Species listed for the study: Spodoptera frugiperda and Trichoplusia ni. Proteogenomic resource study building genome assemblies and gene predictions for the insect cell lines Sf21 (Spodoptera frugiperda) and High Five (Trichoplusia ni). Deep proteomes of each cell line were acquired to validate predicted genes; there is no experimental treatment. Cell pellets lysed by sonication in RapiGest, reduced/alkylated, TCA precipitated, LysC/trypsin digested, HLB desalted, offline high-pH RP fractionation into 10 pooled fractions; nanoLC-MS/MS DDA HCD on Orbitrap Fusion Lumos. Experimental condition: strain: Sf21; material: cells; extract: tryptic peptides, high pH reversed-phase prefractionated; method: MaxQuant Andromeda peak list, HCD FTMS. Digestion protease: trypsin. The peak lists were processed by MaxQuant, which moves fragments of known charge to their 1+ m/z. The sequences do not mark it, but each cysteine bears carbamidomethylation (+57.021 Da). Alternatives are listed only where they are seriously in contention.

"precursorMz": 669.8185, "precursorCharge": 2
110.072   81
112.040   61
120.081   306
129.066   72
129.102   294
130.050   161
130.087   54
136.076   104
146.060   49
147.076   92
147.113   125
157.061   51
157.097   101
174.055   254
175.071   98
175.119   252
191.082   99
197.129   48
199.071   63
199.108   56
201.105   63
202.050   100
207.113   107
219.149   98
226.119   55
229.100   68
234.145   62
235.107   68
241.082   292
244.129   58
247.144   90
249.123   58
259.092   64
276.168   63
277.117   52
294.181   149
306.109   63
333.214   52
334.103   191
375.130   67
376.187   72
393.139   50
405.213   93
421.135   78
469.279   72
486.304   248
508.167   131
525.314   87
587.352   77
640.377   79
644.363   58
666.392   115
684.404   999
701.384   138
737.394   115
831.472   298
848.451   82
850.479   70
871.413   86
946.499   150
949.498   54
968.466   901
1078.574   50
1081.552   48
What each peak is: [(120.081, "imm. F"), (147.076, "a2"), (157.061, "b2-H2O"), (175.071, "b2"), (175.119, "y1"), (276.168, "y2"), (294.181, "y5(2+)"), (375.130, "b3-H2O"), (393.139, "b3"), (421.135, "SW(diox)D internal"), (469.279, "y4-NH3"), (486.304, "y4"), (508.167, "b4"), (587.352, "y5"), (666.392, "y6-H2O"), (684.404, "y6"), (831.472, "y7"), (946.499, "y8")]
Leading candidate: SSW(diox)DFPTPLTR - probable, 90%
Modifications: dioxidation on W3; Bond coverage: 8 of 10; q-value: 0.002; Observed mass: 1337.622 Da; Residues the ladder does not order: P8-L9